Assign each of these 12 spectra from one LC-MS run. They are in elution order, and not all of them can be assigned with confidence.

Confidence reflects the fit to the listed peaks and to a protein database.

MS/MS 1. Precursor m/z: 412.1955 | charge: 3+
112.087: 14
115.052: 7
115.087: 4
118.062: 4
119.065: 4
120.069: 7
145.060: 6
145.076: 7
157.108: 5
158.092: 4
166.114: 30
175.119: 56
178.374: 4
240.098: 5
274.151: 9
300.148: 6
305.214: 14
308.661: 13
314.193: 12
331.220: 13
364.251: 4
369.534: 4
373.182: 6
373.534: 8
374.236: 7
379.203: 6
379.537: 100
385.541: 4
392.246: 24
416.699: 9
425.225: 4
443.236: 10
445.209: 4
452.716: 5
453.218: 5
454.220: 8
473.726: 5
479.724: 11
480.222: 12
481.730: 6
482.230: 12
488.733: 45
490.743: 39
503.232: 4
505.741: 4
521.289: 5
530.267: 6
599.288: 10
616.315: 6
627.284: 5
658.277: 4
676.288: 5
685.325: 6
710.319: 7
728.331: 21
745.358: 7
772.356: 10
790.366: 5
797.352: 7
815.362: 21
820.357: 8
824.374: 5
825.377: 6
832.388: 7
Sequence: (tmtpro)-SES(ph)SERR
Confidence: 0.95
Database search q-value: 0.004
Identified fragments: imm R-NH3 112.087; y1-H2O 157.108; y1-NH3 158.092; y2++ 166.114; y1 175.119; y4++ 274.151; tag ion 305.214; y5-H3PO4++ 308.661; y2-NH3 314.193; y2 331.220; a1 364.251; y6-H3PO4++ 373.182; precursor-H3PO4+++ 379.537; b1 392.246; y3-NH3 443.236; b2 521.289; y4-NH3 530.267; y5-H3PO4 616.315; y6-H3PO4 745.358

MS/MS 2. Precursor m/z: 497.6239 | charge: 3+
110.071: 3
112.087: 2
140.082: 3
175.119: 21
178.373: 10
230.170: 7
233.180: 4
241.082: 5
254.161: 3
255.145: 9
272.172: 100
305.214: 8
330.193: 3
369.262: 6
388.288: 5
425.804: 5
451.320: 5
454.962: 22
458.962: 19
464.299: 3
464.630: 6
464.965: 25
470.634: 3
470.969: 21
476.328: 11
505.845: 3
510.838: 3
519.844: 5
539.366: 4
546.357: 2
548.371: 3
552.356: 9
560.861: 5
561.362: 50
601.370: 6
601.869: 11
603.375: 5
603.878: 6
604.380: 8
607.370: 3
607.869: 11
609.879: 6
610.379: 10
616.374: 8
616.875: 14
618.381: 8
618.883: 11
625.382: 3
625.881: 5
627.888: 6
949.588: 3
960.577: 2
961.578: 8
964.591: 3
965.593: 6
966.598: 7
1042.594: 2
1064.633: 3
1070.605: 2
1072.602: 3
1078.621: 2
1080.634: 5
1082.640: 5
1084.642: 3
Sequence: (tmtpro)-K(tmtpro)LTST(ph)PR
Confidence: 0.95
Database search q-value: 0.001
Identified fragments: imm R-NH3 112.087; y1 175.119; y2-H2O 254.161; y2-NH3 255.145; y2 272.172; tag ion 305.214; b1++ 369.262; b2++ 425.804; precursor-H3PO4+++ 464.965; b3++ 476.328; b4-H2O++ 510.838; b4++ 519.844; b5-H3PO4++ 561.362

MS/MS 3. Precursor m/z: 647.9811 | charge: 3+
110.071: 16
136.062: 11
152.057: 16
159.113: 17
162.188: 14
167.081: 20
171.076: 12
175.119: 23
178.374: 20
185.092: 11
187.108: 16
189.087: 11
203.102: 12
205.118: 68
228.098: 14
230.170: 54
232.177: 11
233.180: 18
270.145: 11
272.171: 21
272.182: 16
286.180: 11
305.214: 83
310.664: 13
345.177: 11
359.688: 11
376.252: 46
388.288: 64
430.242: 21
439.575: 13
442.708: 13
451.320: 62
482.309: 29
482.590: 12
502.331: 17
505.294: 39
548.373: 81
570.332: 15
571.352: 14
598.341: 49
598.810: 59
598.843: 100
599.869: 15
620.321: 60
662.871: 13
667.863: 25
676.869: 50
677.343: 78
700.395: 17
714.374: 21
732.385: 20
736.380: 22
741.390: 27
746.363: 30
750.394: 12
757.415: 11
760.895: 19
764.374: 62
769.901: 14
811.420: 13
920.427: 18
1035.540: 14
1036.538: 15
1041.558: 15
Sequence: (tmtpro)-AEDGSSS(ph)K(tmtpro)EGTSV
Confidence: 0.65
Competing matches: (tmtpro)-AEDGSS(ph)SK(tmtpro)EGTSV - 0.30
These differ only in where the modification sits.
Identified fragments, assuming the first: y2-H2O 187.108; y2 205.118; tag ion 305.214; y4-H2O 345.177; b1 376.252; b2 505.294; b3 620.321; b8-H3PO4++ 676.869; b4 677.343; a5 736.380; b9-H3PO4++ 741.390; b5-H2O 746.363; b5 764.374; b10-H3PO4++ 769.901; b7-H3PO4 920.427

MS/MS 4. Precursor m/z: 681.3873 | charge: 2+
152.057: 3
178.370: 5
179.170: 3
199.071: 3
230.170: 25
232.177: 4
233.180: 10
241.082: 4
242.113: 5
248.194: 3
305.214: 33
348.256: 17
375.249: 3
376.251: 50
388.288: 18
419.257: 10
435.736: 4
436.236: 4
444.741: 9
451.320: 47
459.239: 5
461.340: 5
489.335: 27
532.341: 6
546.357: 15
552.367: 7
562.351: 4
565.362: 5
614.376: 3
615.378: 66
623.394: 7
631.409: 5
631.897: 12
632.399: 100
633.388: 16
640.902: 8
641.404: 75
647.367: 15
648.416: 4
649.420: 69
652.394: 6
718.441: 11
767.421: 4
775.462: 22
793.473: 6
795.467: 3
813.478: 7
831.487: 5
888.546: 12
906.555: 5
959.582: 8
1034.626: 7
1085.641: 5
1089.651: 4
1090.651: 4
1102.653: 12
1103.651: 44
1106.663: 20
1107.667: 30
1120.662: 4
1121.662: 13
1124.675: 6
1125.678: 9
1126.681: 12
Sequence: (tmtpro)-ALGS(ph)PTK(tmtpro)
Confidence: 0.99
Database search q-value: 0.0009
Identified fragments: tag ion 305.214; a1 348.256; b1 376.251; y1 451.320; a2 461.340; b2 489.335; b3 546.357; y2 552.367; b4-H3PO4 615.378; y3-H2O 631.409; precursor-H3PO4++ 632.399; y3 649.420; y4-H3PO4 718.441; y5-H3PO4 775.462; b6-H3PO4 813.478; y6-H3PO4 888.546

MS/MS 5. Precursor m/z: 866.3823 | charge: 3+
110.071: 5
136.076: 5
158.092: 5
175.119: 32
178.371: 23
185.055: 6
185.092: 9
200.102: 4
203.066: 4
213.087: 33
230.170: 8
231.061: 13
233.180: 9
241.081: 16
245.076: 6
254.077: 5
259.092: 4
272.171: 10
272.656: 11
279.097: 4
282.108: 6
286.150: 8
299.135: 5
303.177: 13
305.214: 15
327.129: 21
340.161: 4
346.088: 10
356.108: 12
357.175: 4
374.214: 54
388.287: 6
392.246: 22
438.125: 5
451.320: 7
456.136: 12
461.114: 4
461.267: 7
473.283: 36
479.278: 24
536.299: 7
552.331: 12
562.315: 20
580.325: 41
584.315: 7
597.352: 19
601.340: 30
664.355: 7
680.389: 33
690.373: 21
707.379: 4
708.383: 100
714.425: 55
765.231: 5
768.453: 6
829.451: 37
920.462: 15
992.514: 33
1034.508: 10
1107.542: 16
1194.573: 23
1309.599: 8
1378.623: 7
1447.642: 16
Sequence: (tmtpro)-SSTQPDNSS(ph)DSDYDLQVAQR
Confidence: 0.70
Competing matches: (tmtpro)-SSTQPDNS(ph)SDSDYDLQVAQR - 0.25
These differ only in where the modification sits.
Identified fragments, assuming the first: imm Y 136.076; y1-NH3 158.092; y1 175.119; int. DS-H2O 185.055; int. PD-CO 185.092; int. AQ 200.102; int. DS 203.066; int. PD 213.087; int. DY 279.097; y2-NH3 286.150; y2 303.177; tag ion 305.214; int. PDN 327.129; int. DLQ 357.175; y3 374.214; b1 392.246; b2-H2O 461.267; y4 473.283; b2 479.278; a3 552.331; b3-H2O 562.315; b3 580.325; y5-NH3 584.315; y5 601.340; a4 680.389; b4-H2O 690.373; b4 708.383; y6 714.425; y7 829.451; b6 920.462; y8 992.514; b7 1034.508; y9 1107.542; y10 1194.573; y11 1309.599; y12-H3PO4 1378.623

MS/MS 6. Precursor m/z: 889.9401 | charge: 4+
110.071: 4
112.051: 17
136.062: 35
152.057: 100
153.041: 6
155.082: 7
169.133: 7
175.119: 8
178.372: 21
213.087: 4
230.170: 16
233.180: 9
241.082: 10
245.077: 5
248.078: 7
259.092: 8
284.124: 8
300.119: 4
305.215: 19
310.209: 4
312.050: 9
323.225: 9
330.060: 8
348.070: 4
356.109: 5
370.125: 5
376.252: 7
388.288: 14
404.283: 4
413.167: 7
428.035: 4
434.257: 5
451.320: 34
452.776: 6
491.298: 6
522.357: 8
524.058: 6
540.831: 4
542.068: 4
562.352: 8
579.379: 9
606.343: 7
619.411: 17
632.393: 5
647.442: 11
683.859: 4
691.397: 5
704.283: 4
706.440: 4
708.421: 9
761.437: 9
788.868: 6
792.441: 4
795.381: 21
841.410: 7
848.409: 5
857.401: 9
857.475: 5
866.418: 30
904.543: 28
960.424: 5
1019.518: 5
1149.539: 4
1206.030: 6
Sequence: (tmtpro)-SNSSDAPGEES(ph)SSETEK(tmtpro)EIPVEQK(tmtpro)
Confidence: 0.30
Competing matches: (tmtpro)-SNSSDAPGEESS(ph)SETEK(tmtpro)EIPVEQK(tmtpro) - 0.25; (tmtpro)-SNSSDAPGEESSS(ph)ETEK(tmtpro)EIPVEQK(tmtpro) - 0.25; (tmtpro)-SNSSDAPGEESSSET(ph)EK(tmtpro)EIPVEQK(tmtpro) - 0.10
These differ only in where the modification sits.
Identified fragments, assuming the first: int. DAP 284.124; tag ion 305.215; int. PGEE 413.167; y1 451.320; y5++ 452.776; y2-NH3 562.352; y2 579.379; y3-NH3 691.397; y3 708.421; int. ETEK(tmtpro) 792.441; b5 795.381; b6-H2O 848.409; b6 866.418; y5 904.543; b9 1149.539

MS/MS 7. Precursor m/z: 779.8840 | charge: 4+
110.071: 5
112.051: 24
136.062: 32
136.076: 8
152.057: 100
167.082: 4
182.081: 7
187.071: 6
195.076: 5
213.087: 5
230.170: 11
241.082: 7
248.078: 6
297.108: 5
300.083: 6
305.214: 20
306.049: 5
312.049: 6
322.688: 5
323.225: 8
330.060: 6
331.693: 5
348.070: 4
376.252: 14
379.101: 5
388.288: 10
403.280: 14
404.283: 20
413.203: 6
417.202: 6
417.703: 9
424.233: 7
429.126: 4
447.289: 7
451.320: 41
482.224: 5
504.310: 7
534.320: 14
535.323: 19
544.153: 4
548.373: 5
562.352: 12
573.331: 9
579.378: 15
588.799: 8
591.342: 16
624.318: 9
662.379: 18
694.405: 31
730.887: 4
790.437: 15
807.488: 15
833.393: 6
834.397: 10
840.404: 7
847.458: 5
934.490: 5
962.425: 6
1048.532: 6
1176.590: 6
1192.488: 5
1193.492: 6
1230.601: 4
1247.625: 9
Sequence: (tmtpro)-AAGSAQGSNQAPNS(ph)PSEGNSLLDQK(tmtpro)
Confidence: 0.70
Competing matches: (tmtpro)-AAGSAQGSNQAPNSPS(ph)EGNSLLDQK(tmtpro) - 0.15; (tmtpro)-AAGSAQGSNQAPNSPSEGNS(ph)LLDQK(tmtpro) - 0.15
These differ only in where the modification sits.
Identified fragments, assuming the first: tag ion 305.214; b1 376.252; int. PNS(ph) 379.101; b2 447.289; y1 451.320; b3 504.310; y2-NH3 562.352; b4-H2O 573.331; y2 579.378; b4 591.342; b5 662.379; y3 694.405; b6 790.437; y4 807.488; b7 847.458; b8 934.490; b9 1048.532; b10 1176.590; b11-NH3 1230.601; b11 1247.625

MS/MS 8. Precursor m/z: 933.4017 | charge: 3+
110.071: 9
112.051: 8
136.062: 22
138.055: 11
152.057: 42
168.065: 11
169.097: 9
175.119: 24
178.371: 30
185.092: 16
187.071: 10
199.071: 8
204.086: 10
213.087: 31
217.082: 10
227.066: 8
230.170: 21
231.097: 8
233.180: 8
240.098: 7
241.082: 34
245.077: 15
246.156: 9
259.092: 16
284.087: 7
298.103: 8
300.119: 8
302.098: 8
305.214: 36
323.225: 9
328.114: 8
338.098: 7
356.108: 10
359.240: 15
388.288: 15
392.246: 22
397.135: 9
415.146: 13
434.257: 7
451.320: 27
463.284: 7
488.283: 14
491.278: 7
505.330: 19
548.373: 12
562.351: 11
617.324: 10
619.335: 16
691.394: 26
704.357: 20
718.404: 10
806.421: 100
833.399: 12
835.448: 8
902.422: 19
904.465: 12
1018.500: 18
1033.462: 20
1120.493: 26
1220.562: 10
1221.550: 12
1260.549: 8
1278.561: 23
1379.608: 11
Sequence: (tmtpro)-SLGEDPDSDTTGTSMS(ph)ESEELAR
Confidence: 0.98
Identified fragments: y1 175.119; int. DP-CO 185.092; int. GE 187.071; int. DT-H2O 199.071; int. DP 213.087; int. DT 217.082; int. ED-H2O 227.066; int. EE-CO 231.097; int. EE-H2O 241.082; int. ED 245.077; y2 246.156; int. EE 259.092; int. GED-H2O 284.087; int. PDS 300.119; int. GED 302.098; tag ion 305.214; int. DPD 328.114; y3 359.240; b1 392.246; int. DPDS 415.146; y4 488.283; b2 505.330; b3 562.351; y5 617.324; b4 691.394; y6 704.357; b5 806.421; y7 833.399; y8-H3PO4 902.422; b7 1018.500; y9-H3PO4 1033.462; y10-H3PO4 1120.493; b9 1220.562; y11-H3PO4 1221.550; y12-H3PO4 1278.561; y13-H3PO4 1379.608

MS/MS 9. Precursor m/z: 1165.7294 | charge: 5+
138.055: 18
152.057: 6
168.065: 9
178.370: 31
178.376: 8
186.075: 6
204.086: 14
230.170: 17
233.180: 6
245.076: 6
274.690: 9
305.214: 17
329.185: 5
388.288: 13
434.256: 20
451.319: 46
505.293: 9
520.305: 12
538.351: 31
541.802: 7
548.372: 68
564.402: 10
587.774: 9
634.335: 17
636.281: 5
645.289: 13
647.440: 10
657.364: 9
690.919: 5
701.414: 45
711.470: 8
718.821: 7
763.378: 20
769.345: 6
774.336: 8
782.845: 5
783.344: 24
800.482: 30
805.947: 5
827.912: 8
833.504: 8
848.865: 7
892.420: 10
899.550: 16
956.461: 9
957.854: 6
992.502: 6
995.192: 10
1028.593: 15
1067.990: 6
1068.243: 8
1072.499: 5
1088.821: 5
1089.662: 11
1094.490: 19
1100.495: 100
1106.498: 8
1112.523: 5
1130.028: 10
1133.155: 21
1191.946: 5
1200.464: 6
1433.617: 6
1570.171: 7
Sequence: (tmtpro)-SQHSSGNGNDFEMITK(tmtpro)EELEQQT(ph)DGDC(cam)DEEDDDK(tmtpro)DGEVPK(tmtpro)
Confidence: 0.35
Competing matches: (tmtpro)-SQHSSGNGNDFEMIT(ph)K(tmtpro)EELEQQTDGDC(cam)DEEDDDK(tmtpro)DGEVPK(tmtpro) - 0.35; (tmtpro)-SQHS(ph)SGNGNDFEMITK(tmtpro)EELEQQTDGDC(cam)DEEDDDK(tmtpro)DGEVPK(tmtpro) - 0.10; (tmtpro)-SQHSS(ph)GNGNDFEMITK(tmtpro)EELEQQTDGDC(cam)DEEDDDK(tmtpro)DGEVPK(tmtpro) - 0.10
These differ only in where the modification sits.
Identified fragments, assuming the first: y2++ 274.690; tag ion 305.214; b3++ 329.185; y1 451.319; b2 520.305; y2 548.372; b10-NH3++ 636.281; y3 647.440; b3 657.364; y7++ 690.919; b12-NH3++ 774.336; b12++ 782.845; y9++ 805.947; y5 833.504; y12++ 992.502; y14++ 1130.028

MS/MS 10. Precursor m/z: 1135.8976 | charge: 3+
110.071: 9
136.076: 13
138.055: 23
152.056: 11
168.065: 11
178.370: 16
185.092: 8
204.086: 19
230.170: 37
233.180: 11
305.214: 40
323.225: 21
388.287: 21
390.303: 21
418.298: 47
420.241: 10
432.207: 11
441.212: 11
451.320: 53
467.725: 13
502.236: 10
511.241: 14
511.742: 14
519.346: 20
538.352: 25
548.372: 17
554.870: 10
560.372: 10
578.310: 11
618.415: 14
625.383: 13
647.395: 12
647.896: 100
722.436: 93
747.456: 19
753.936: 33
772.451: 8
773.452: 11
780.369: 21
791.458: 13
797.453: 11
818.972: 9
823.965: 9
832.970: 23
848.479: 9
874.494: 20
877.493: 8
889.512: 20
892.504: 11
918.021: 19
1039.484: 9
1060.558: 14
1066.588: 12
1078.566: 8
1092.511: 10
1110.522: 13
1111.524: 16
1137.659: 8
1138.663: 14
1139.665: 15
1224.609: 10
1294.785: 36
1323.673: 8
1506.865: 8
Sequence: (tmtpro)-ITVEK(tmtpro)DPDSALGIS(ph)DGETS(ph)PSSK(tmtpro)
Confidence: 0.98
Identified fragments: int. PS 185.092; tag ion 305.214; a1 390.303; b1 418.298; y1 451.320; b2 519.346; y2 538.352; b3 618.415; y3 625.383; b6++ 647.896; y4 722.436; b4 747.456; b8++ 753.936; y5-H3PO4 791.458; b9++ 797.453; b10-H2O++ 823.965; b10++ 832.970; b11++ 889.512; y6-H3PO4 892.504; b12++ 918.021; b15-H3PO4++ 1066.588; y8-H3PO4 1078.566; b6 1294.785; b8 1506.865

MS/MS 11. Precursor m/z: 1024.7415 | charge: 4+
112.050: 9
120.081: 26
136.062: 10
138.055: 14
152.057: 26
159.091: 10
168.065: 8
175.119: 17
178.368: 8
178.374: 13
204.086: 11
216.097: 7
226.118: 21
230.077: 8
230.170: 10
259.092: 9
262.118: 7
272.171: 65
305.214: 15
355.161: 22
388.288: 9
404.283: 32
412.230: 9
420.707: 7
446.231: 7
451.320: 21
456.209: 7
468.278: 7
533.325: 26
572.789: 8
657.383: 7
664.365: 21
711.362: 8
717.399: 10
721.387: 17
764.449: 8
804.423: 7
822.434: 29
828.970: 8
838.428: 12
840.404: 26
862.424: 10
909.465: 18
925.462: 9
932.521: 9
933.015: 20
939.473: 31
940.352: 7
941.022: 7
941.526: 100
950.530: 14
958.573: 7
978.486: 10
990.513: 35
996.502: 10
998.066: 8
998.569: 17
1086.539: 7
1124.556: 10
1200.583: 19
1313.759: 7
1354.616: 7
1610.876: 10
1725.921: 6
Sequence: (tmtpro)-VEMGTSSQNDVDM(ox)SW(ox)IPQETLNQINK(tmtpro)AS(ph)PR
Confidence: 0.99
Identified fragments: imm W 159.091; y1 175.119; int. SQ 216.097; int. PQ 226.118; int. ND 230.077; y2 272.171; tag ion 305.214; int. PQE 355.161; b1 404.283; y4-H3PO4 412.230; int. PQET 456.209; b2 533.325; y9-H3PO4++ 657.383; b3 664.365; b4 721.387; y11-H3PO4++ 764.449; b5-H2O 804.423; b5 822.434; y12-H3PO4++ 828.970; b6 909.465; y14-H3PO4++ 941.526; y6-H3PO4 958.573; b7-H2O 978.486; y14++ 990.513; b7 996.502; y15-H3PO4++ 998.066; y15-H3PO4++ 13C 998.569; b8 1124.556; y9-H3PO4 1313.759

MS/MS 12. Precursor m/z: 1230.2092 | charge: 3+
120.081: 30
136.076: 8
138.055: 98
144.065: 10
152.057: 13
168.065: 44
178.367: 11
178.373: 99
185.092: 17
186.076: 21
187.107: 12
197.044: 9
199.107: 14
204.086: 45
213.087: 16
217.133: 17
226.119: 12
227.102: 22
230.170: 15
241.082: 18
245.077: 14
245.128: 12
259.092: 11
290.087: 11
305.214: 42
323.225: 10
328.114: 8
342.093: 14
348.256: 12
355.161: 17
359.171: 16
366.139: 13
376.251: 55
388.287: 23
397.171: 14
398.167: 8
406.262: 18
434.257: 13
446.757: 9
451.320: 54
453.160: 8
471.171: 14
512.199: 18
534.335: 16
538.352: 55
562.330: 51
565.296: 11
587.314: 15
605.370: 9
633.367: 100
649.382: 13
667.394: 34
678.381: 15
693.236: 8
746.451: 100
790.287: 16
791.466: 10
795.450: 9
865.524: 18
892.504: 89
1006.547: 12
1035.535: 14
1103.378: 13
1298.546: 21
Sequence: (tmtpro)-AWALFPPS(ph)DDYDDTDDDDPFNPQESK(tmtpro)
Confidence: 0.60
Competing matches: (tmtpro)-AWALFPPSDDY(ph)DDTDDDDPFNPQESK(tmtpro) - 0.20; (tmtpro)-AWALFPPSDDYDDT(ph)DDDDPFNPQESK(tmtpro) - 0.10
These differ only in where the modification sits.
Identified fragments, assuming the first: imm F 120.081; imm Y 136.076; int. DP-CO 185.092; int. DP 213.087; int. FP-CO 217.133; int. PQ 226.119; int. FP 245.128; tag ion 305.214; int. DDP 328.114; a1 348.256; int. PQE 355.161; int. PFN 359.171; b1 376.251; y5++ 446.757; y1 451.320; a2 534.335; y2 538.352; b2 562.330; a3 605.370; b3 633.367; y3-H2O 649.382; y3 667.394; b4 746.451; y4 795.450; y5 892.504; y6 1006.547

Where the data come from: Taxon: Mus musculus. Mouse pancreas tissue from a KRAS G12D PanIN model was analysed to study the role of BCKDK and BCKDH complex loss in pancreatic neoplasia. Phosphopeptides were enriched and quantified with TMT 16-plex labelling. Sample details: material: pancreas tissue; extract: phosphopeptide enrichment (Fe-NTA). Digest: trypsin. Data were collected with HCD fragmentation on Orbitrap Fusion Lumos.